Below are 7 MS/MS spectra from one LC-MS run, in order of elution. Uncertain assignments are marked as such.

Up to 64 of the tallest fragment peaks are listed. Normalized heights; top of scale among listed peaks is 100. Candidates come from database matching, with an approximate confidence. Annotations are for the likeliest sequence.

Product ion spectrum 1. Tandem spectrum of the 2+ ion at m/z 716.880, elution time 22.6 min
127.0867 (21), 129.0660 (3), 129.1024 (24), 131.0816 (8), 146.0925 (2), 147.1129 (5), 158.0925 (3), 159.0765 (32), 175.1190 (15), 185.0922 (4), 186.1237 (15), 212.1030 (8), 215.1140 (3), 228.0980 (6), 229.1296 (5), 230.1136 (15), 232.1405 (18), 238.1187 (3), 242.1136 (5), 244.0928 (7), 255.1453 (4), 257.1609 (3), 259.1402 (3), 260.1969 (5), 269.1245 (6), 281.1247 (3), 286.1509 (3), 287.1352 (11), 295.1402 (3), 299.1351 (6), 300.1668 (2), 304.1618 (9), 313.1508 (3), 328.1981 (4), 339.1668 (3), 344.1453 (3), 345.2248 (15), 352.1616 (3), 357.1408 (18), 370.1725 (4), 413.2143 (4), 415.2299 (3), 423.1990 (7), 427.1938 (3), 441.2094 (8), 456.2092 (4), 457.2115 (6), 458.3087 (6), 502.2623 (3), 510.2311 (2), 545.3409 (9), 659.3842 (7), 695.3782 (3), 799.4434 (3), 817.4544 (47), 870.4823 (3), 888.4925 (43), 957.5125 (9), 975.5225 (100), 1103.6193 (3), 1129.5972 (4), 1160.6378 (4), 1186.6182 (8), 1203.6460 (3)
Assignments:
ion	m/z
y1	175.1190
y2	232.1405
y3	345.2248
y4	458.3087
y5	545.3409
y6	659.3842
y8	817.4544
y9	888.4925
y10	975.5225
y12	1203.6460
b2	159.0765
b3	230.1136
b4	287.1352
y1-NH3	158.0925
y2-NH3	215.1140
y3-NH3	328.1981
y8-H2O	799.4434
y9-H2O	870.4823
y10-H2O	957.5125
y11-NH3	1129.5972
y12-NH3	1186.6182
b3-H2O	212.1030
b4-H2O	269.1245
b5-NH3	441.2094
a2	131.0816
a4	259.1402
internal GA	129.0660
internal GK[+43.0058]	229.1296
internal AGK[+43.0058]	300.1668
Match: TGAGK[+43.0058]SATGNSILGR, probability 0.99
Protein: GTPase IMAP family member 4 (GIMAP4, Q9NUV9)
Residues: 39-53

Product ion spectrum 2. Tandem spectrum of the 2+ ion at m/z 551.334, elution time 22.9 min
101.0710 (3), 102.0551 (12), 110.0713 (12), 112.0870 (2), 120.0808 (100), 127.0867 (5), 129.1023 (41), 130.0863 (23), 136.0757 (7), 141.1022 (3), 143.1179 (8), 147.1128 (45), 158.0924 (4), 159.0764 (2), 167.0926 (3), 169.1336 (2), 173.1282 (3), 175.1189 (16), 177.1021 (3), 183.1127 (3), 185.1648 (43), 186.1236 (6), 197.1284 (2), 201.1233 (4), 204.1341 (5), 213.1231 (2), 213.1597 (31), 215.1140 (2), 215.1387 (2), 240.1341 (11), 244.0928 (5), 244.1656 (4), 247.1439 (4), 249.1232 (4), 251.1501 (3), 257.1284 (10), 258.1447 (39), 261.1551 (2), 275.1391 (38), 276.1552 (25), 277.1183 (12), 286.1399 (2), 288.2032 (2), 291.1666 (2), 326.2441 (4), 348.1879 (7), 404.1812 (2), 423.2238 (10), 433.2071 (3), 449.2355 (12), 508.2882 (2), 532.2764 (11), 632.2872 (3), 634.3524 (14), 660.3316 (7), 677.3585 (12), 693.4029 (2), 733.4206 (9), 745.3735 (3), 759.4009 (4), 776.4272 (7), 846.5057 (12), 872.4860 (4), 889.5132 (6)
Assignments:
ion	m/z
y1	147.1128
y2	204.1341
y3	291.1666
y4	348.1879
y5	449.2355
y7	677.3585
y8	776.4272
y9	889.5132
b2	213.1597
b3	326.2441
y1-H2O	129.1023
y1-NH3	130.0863
y2-H2O	186.1236
y7-NH3	660.3316
y8-NH3	759.4009
y9-NH3	872.4860
a2	185.1648
Match: IVLVGK[+43.0058]TGSGK, probability 0.75; else [+43.0058]-IVLVGKTGSGK, probability 0.20
The site of the modification is ambiguous.
Protein: GTPase IMAP family member 7 (GIMAP7, Q8NHV1)
Residues: 11-21

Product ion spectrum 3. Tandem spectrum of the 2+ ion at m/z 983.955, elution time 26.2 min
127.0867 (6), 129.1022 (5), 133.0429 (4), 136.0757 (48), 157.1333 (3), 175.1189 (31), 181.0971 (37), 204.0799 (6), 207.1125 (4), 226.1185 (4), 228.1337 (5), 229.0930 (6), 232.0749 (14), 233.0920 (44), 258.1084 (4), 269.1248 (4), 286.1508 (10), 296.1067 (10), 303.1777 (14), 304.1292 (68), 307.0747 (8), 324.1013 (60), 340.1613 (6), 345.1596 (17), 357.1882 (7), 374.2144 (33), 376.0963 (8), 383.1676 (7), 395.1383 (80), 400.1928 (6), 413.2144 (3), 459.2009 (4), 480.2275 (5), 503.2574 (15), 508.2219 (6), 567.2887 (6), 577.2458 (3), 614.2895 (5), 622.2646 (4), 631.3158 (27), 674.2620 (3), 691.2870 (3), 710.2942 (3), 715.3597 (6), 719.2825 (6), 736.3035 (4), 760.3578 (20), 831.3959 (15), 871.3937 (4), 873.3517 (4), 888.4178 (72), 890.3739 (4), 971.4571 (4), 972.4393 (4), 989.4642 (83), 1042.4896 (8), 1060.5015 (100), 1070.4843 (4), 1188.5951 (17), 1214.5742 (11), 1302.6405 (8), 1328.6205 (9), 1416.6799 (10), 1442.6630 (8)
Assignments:
ion	m/z
y1	175.1189
y2	303.1777
y3	374.2144
y4	503.2574
y5	631.3158
y6	760.3578
y7	831.3959
y8	888.4178
y9	989.4642
y10	1060.5015
b2	324.1013
b3	395.1383
b4	508.2219
b5	622.2646
b6	736.3035
y2-NH3	286.1508
y3-NH3	357.1882
y5-NH3	614.2895
y8-NH3	871.3937
y9-H2O	971.4571
y9-NH3	972.4393
y10-H2O	1042.4896
y11-NH3	1214.5742
y12-NH3	1328.6205
y13-NH3	1442.6630
b6-NH3	719.2825
b7-NH3	890.3739
a2	296.1067
a4	480.2275
internal C[+57.0215]A-CO	204.0799
internal LN	228.1337
internal NN	229.0930
internal C[+57.0215]A	232.0749
internal EQ	258.1084
internal C[+57.0215]AL	345.1596
internal NNK[+43.0058]	400.1928
internal ALNN	413.2144
internal C[+57.0215]ALN	459.2009
C(cam) immonium	133.0429
Y immonium	136.0757
Match: YC[+57.0215]ALNNK[+43.0058]ATGAEQEAQR, probability 0.99
Protein: GTPase IMAP family member 4 (GIMAP4, Q9NUV9)
Residues: 186-202

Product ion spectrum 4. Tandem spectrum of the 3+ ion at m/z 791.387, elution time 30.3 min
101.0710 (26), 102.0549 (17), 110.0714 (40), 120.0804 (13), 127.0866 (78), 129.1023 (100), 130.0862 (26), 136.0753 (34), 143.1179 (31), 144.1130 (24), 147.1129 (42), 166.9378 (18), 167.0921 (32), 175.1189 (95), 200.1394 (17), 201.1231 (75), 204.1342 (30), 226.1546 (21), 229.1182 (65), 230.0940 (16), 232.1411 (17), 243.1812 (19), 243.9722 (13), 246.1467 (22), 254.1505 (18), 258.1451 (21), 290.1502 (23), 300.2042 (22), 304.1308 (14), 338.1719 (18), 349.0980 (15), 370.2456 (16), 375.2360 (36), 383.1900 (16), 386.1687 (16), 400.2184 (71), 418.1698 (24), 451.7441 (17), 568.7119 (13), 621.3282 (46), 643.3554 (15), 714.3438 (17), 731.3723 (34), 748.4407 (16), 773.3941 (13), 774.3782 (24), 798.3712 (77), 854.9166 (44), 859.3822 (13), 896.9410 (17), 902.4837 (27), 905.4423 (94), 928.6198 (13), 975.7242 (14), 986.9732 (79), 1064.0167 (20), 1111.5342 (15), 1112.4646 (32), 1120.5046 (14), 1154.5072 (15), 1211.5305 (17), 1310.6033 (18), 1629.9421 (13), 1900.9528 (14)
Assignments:
ion	m/z
y1	175.1189
y3	375.2360
y7	902.4837
y7 2+	451.7441
y13 2+	798.3712
y14 2+	854.9166
y15 2+	905.4423
y16 2+	986.9732
b3	400.2184
b3-NH3	383.1900
Q immonium	101.0710
E immonium	102.0549
Y immonium	136.0753
Match: [+43.0058]-VEKYTISQEAYDQRQDTVR, probability 0.90
Protein: Tubulin-folding cofactor B (TBCB, Q99426)
Residues: 104-122

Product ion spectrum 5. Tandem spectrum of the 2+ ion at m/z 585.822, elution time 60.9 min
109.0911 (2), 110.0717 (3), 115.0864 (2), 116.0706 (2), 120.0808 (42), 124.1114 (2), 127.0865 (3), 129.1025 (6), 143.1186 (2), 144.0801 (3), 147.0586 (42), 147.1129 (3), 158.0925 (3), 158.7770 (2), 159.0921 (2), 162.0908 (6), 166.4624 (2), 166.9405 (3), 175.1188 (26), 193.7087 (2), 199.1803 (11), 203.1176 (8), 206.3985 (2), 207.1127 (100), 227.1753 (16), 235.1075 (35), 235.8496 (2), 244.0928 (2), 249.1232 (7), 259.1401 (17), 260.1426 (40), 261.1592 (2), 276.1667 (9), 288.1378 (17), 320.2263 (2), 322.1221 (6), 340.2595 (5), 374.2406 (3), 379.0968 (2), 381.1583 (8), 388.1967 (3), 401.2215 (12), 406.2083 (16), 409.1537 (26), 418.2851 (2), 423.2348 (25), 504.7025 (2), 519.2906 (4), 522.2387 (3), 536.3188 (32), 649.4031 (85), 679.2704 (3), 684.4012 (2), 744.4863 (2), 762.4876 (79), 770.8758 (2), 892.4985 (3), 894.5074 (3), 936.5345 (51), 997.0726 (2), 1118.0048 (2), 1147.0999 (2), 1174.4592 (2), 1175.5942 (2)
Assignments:
ion	m/z
y1	175.1188
y2	276.1667
y3	423.2348
y4	536.3188
y5	649.4031
y6	762.4876
b3	409.1537
b4	522.2387
y1-NH3	158.0925
y2-NH3	259.1401
y3-NH3	406.2083
y4-NH3	519.2906
a3	381.1583
internal IL-CO	199.1803
internal IL	227.1753
internal FT	249.1232
internal IF	261.1592
internal ILI	340.2595
internal LIF	374.2406
F immonium	120.0808
Match: [+43.0058]-SFMILIFTR, probability 0.99
Protein: GTPase IMAP family member 4 (GIMAP4, Q9NUV9)
Residues: 147-155

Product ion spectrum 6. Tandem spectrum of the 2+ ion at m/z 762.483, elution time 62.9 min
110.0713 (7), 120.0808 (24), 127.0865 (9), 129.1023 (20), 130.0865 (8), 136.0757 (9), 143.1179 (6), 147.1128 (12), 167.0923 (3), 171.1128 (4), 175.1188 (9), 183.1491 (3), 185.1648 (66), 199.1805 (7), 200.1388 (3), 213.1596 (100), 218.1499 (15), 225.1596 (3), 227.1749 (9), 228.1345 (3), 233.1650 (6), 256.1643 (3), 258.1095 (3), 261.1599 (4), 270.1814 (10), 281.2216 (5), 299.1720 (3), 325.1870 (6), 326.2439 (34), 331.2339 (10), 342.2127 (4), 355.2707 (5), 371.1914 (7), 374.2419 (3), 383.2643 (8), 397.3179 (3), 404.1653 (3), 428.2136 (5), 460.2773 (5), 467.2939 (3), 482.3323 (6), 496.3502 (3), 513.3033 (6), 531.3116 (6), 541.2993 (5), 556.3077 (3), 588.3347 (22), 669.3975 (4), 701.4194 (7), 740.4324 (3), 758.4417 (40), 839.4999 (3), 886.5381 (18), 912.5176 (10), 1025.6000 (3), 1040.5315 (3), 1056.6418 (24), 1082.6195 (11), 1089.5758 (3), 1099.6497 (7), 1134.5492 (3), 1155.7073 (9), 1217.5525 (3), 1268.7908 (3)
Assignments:
ion	m/z
y1	147.1128
y2	218.1499
y3	331.2339
y4	460.2773
y5	531.3116
y6	588.3347
y7	701.4194
y8	758.4417
y9	886.5381
y11	1056.6418
y12	1155.7073
y13	1268.7908
b2	256.1643
y1-H2O	129.1023
y1-NH3	130.0865
y2-H2O	200.1388
y5-H2O	513.3033
y7-H2O 2+	342.2127
y8-H2O	740.4324
internal GLG	228.1345
internal GAE	258.1095
internal LVG	270.1814
internal GLGA	299.1720
internal LLV	326.2439
internal LGAE	371.1914
internal LLVG	383.2643
Match: [+43.0058]-VLLVGLKGLGAEIAK, probability 0.98
Protein: SUMO-activating enzyme subunit 1 (SAE1, Q9UBE0)
Residues: 39-53

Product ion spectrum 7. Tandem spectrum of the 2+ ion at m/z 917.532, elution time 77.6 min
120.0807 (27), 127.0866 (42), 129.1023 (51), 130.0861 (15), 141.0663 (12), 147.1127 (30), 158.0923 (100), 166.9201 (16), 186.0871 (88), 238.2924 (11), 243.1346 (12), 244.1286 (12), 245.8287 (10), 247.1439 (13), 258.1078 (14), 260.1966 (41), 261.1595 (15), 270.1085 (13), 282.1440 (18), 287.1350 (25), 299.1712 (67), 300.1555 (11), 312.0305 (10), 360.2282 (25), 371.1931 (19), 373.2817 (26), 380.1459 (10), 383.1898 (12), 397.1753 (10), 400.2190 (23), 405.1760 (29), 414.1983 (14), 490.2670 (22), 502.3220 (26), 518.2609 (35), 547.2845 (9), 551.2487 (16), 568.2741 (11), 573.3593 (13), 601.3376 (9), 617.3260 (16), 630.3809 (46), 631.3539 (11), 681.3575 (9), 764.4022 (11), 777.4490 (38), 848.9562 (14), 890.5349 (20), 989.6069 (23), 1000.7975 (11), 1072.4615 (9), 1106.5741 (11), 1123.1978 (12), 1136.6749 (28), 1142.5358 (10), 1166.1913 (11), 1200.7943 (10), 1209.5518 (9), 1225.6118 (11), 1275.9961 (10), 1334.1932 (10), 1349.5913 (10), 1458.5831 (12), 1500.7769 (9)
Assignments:
ion	m/z
y1	147.1127
y2	260.1966
y3	373.2817
y4	502.3220
y5	573.3593
y6	630.3809
y7	777.4490
y8	890.5349
y9	989.6069
y10	1136.6749
b2	186.0871
b3	299.1712
b4	414.1983
b11 2+	631.3539
y1-H2O	129.1023
y1-NH3	130.0861
b3-NH3	282.1440
b4-NH3	397.1753
b5-NH3	568.2741
b6-NH3	681.3575
a2	158.0923
internal EI	243.1346
internal FV	247.1439
internal GAE	258.1078
internal LF	261.1595
internal DK[+43.0058]	287.1350
internal AID	300.1555
internal LFV	360.2282
internal GAEI	371.1931
internal IDK[+43.0058]	400.2190
internal FGAE	405.1760
internal DK[+43.0058]LF	547.2845
F immonium	120.0807
Match: NAIDK[+43.0058]LFVLFGAEILK, probability 0.99
Protein: Transaldolase (TALDO1, P37837)
Residues: 82-97

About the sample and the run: This one is from Homo sapiens. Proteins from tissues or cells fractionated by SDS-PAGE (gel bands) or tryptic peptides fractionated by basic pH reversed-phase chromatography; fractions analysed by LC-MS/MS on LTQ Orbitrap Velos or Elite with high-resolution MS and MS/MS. The sample: clinical group: histologically normal; time: adult; material: CD4+ T cells; extract: SDS-PAGE gel protein fractionation; method: gel fractionation, LTQ Orbitrap Velos; fraction: 23. Proteins were subjected to digestion with trypsin. Fragmentation = HCD.